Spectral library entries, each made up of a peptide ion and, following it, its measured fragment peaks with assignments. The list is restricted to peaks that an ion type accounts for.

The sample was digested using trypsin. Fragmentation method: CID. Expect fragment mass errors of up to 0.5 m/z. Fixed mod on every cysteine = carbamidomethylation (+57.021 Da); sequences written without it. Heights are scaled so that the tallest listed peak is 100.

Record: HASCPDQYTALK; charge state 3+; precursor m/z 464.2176
147.07	26	y1
209.09	37	b2
260.21	25	y2
334.73	78	b6 2+
471.32	24	b8-H2O 2+
480.37	26	b8 2+
530.62	17	b9 2+
548.47	19	y9 2+
592.14	61	y10 2+
595.31	100	y5
596.34	17	y5 13C
613.90	21	b11-H2O 2+
623.25	42	b11 2+
668.28	20	b6
723.34	70	y6
724.38	14	y6 13C
Chance of being right: 99%

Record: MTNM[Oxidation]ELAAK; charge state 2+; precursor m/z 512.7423
205.07	11	a2
218.16	13	y2
233.13	16	b2
289.27	22	y3
531.31	22	y5
532.31	6	y5 13C
605.32	11	b5-H2O
678.39	26	y6
679.45	7	y6 13C
736.39	37	b6
737.37	11	b6 13C
775.37	6	y7-NH3
792.43	100	y7
793.42	25	y7 13C
850.43	8	a8
860.40	8	b8-H2O
878.40	14	b8
893.43	39	y8
894.49	10	y8 13C
Chance of being right: 99%